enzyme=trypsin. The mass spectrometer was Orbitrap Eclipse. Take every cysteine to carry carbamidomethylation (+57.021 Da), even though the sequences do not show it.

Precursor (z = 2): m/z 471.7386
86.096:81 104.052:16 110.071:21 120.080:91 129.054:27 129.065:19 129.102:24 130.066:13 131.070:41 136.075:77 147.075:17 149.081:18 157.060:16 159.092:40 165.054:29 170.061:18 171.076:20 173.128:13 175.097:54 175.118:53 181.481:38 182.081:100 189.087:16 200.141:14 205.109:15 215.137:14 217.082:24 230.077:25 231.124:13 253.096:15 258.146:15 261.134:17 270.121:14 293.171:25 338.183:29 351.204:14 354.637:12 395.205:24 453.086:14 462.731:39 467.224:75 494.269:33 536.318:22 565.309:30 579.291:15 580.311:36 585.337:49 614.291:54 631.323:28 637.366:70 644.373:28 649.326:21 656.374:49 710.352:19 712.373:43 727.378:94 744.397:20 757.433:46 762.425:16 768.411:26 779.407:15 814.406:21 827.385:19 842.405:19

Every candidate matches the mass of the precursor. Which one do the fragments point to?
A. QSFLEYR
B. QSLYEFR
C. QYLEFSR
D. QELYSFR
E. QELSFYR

QSFLEYR, candidate A. b and y ions matched: 6 for A, 4 for B, 2 for C, 2 for D and 3 for E.

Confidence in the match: 0.99
Interpreted peaks: 86.10 L/I immonium, 120.08 F immonium, 136.08 Y immonium, 175.12 y1+, 338.18 y2+, 462.73 p-H2O++, 467.22 y3+, 580.31 y4+, 710.35 y5-NH3+, 727.38 y5+, 814.41 y6+